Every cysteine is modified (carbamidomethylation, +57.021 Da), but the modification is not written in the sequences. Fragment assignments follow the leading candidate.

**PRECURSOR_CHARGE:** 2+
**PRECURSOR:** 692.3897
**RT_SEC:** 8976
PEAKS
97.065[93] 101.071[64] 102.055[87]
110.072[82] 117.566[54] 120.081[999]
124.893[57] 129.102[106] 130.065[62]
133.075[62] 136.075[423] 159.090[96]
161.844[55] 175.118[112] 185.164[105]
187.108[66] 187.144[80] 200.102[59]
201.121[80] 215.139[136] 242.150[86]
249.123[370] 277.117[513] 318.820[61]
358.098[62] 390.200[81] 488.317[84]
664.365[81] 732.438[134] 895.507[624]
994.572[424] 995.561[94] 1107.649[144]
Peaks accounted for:
imm(F) 120.081
y7+ 895.507
b2+ 277.117
y8+ 994.572
imm(Y) 136.075
a2+ 249.123
y9+ 1107.649
y6+ 732.438
y1+ 175.118
imm(E) 102.055
y4+ 488.317
b3+ 390.200
int LS 201.121
Putative peptide: FEIVYMLLSLR
Estimated probability: 99%
Precursor error: +1.2 ppm; Explained intensity: 72%; Cleavages seen: 6 of 10; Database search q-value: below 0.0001; Source protein: NADH dehydrogenase [ubiquinone] iron-sulfur protein 3, mitochondrial (MEDL_313, A0A8S3PMQ7); Protein positions: 127-137; Species: Mytilus edulis; Precursor neutral mass: 1382.765 Da; Order taken from the database: F1-E2, M6-L7, L8-L10

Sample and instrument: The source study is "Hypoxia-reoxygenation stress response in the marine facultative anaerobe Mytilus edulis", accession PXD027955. Taxon: Mytilus edulis. Sample conditions: material: digestive gland mitochondria; extract: phosphoprotein enrichment; treatment: normoxic control. The enzyme used for digestion was trypsin. These spectra were measured on Q Exactive.